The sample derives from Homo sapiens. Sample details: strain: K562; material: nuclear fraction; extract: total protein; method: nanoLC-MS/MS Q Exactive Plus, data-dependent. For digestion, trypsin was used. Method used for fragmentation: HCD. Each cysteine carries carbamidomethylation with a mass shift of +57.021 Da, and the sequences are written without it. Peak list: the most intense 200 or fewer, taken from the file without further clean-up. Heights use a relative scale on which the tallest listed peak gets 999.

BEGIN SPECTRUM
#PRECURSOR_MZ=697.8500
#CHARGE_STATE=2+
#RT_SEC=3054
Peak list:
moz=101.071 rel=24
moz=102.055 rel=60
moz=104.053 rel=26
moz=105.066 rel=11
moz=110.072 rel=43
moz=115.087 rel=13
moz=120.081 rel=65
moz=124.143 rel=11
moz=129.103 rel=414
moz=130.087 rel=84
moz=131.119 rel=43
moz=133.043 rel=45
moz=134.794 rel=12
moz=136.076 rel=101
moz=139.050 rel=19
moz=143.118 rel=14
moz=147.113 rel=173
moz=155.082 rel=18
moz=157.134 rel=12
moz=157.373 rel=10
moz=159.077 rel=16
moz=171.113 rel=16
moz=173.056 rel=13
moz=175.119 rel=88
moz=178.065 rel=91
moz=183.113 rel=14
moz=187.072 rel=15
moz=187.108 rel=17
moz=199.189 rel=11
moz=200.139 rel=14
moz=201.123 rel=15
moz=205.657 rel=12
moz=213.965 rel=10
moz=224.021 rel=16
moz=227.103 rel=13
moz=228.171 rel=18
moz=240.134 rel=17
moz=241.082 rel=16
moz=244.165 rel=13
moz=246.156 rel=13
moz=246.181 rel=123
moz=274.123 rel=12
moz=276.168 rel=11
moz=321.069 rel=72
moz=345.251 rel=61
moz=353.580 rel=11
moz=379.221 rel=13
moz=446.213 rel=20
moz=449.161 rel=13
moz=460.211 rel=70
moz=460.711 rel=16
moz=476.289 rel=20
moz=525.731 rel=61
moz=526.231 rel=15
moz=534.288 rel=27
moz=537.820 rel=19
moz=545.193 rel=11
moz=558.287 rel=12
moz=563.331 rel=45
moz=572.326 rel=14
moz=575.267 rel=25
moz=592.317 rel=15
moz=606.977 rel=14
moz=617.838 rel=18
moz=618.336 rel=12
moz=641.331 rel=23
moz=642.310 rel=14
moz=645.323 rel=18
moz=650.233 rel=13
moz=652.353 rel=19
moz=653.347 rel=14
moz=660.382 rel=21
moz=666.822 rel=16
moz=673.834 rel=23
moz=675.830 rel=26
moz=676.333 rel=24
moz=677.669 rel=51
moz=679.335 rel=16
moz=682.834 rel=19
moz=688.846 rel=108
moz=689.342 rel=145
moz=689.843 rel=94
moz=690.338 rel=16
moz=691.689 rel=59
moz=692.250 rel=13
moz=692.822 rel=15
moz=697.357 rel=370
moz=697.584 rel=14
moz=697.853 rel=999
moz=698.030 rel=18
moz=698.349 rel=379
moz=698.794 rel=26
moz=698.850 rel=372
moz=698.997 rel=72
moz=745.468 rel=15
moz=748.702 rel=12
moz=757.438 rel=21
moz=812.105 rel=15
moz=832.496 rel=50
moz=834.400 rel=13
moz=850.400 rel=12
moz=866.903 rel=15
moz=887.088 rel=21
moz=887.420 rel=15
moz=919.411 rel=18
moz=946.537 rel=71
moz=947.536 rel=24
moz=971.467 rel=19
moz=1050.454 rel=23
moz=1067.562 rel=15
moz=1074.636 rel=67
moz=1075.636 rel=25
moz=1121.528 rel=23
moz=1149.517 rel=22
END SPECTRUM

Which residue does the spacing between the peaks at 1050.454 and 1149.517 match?
Gap: 99.063 | Match: valine (V) | Residue mass: 99.068

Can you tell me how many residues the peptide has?
The peptide is 12 residues long.

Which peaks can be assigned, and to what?
147.113: y1 +K, 246.181: y2 +V, 345.251: y3 +V, 476.289: y4 +M, 745.468: y7 +GVL, 832.496: y8 +S, 946.537: y9 +N, 1074.636: y10 +K, 537.820: y10^2+, 617.838: y11^2+ +C, 321.069: b2 +CC, 449.161: b3 +K, 650.233: b5 +NS, 919.411: b8 +GVL, 460.211: b8^2+, 1050.454: b9 +M, 525.731: b9^2+, 1149.517: b10 +V, 575.267: b10^2+, 129.103: y1-H2O, 130.087: y1-NH3, 228.171: y2-H2O, 545.193: b4-H2O, 133.043: a1, 1121.528: a10, 688.846: p-H2O^2+, 689.342: p-NH3^2+, 697.853: p^2+, 104.053: imm. M, 460.711: b8^2+ isotope, 526.231: b9^2+ isotope, 618.336: y11^2+ isotope, 689.843: p-NH3^2+ isotope, 698.349: p^2+ isotope, 698.850: p^2+ 2nd isotope, 947.536: y9 isotope, 1075.636: y10 isotope

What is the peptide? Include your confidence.
CCKNSGVLMVVK
Probability correct: 99%

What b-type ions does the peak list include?
b2, b3, b5, b8, b9 and b10.